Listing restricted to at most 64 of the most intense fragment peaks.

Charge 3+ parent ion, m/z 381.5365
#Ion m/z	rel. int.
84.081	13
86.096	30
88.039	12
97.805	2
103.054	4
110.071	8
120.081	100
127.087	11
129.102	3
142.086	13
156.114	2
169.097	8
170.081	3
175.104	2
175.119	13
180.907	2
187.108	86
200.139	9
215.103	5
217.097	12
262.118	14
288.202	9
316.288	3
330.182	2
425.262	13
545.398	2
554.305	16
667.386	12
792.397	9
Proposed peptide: DVFNIEHLR - 0.99
Modified residues: none | Elemental formula: C51H79N15O15 | Theoretical neutral mass: 1141.5880 Da | Precursor mass error: -0.3 ppm | Cleavages seen: 6 of 8 | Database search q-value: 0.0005 | Protein: Outer membrane protein assembly factor BamA (bamA, O25369) | Protein positions: 341-349 | Measured neutral mass: 1141.588 Da | Order taken from the database: D1-V2, F3-N4
Fragment annotation: {"imm(L/I)": 86.096, "a1": 88.039, "imm(H)": 110.071, "imm(F)": 120.081, "y1": 175.119, "a2": 187.108, "b2": 215.103, "internal-FN": 262.118, "y2": 288.202, "y3": 425.262, "y4": 554.305, "y5": 667.386}

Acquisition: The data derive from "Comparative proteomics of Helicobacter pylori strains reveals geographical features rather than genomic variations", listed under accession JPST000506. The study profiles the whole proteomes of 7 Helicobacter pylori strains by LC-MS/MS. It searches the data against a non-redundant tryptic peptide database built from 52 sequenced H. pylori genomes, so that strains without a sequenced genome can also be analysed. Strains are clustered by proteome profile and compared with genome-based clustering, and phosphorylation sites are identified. Recorded for this sample: organism: Helicobacter pylori. Digestion was done with trypsin.